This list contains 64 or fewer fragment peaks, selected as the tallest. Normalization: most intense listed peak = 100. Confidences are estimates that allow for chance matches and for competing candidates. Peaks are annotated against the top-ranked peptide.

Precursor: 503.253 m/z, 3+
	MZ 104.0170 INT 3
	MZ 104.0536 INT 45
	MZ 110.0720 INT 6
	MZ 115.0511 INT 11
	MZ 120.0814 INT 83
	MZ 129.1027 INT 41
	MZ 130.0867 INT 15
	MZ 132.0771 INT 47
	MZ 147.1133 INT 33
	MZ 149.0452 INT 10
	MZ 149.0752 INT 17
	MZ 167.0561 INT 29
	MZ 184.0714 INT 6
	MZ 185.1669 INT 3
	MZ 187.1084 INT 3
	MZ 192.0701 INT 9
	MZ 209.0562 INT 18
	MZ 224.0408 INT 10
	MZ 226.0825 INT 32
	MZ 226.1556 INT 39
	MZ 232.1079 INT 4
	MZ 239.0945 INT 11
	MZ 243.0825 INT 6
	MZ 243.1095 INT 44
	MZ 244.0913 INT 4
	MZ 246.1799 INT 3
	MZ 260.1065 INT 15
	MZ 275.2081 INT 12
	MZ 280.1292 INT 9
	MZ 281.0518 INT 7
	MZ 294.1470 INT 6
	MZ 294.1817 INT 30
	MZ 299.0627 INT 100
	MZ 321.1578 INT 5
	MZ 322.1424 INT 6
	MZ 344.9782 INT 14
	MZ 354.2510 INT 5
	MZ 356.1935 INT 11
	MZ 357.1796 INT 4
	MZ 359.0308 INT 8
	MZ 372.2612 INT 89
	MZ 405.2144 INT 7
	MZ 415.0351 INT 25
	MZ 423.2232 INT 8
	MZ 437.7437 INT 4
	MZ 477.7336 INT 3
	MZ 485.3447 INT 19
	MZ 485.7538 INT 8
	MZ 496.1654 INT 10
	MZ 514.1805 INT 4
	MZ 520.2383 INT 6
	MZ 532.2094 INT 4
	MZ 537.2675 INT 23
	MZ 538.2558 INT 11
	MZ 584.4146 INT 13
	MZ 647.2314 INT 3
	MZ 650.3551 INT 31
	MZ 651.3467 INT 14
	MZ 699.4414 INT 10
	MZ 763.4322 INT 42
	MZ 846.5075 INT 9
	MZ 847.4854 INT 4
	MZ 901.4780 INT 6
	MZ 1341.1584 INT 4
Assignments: 147.1133 is y1 +K, 246.1799 is y2 +V, 243.1095 is b2 +NQ, 129.1027 is y1-H2O, 130.0867 is y1-NH3, 226.0825 is b2-NH3, 104.0536 is M immonium, 120.0814 is F immonium
Match: NQFTVDVMPETVK [strong]
Intensity explained: 26% | Bonds covered: 3 of 12 | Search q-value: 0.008 | Species: Bacillus subtilis | Measured neutral mass: 1506.737 Da

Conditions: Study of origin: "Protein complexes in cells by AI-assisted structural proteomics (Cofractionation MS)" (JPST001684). Organism: Bacillus subtilis subsp. subtilis str. 168. The study maps protein–protein interactions in Bacillus subtilis by combining in-cell crosslinking MS, co-fractionation MS and AlphaFold-Multimer structure prediction. In this co-fractionation dataset, lysates of cells crosslinked in vivo with DSSO and of untreated cells (three replicates each) were separated by size exclusion chromatography and fractions analysed by label-free LC-MS/MS to compare co-elution profiles. Sample details: strain: 168. The peptides come from proteins digested with trypsin. The instrument in this experiment was Q Exactive.